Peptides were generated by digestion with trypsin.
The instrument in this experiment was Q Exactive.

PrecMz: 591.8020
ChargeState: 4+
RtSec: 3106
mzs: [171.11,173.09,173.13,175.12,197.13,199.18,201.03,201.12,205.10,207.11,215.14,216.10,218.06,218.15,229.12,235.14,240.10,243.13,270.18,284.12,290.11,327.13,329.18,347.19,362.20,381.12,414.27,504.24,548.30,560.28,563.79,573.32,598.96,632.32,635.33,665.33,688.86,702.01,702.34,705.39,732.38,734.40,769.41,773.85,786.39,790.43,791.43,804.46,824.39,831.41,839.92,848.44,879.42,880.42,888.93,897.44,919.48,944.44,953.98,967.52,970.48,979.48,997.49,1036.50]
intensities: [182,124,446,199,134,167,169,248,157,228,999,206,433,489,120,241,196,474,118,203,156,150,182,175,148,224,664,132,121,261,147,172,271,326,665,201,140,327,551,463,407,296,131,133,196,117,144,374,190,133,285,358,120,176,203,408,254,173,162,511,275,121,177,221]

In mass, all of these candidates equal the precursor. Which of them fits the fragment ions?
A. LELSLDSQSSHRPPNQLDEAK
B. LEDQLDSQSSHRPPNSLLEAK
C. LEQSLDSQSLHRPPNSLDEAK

Choice C (LEQSLDSQSLHRPPNSLDEAK). b and y ions with a match: 4 for A, 3 for B and 14 for C.

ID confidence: high
Fragment assignments: y2-NH3 201.12; a2 215.14; y2 218.15; b2 243.13; y3-H2O 329.18; y3 347.19; y15(3+) 560.28; y10(2+) 563.79; y11(2+) 632.32; y18(3+) 665.33; y12(2+) 688.86; y13(2+) 732.38; b14-NH3(2+) 786.39; y15-NH3(2+) 831.41; y15(2+) 839.92; y16-NH3(2+) 888.93; y16(2+) 897.44; y17(2+) 953.98; y9 970.48; y18(2+) 997.49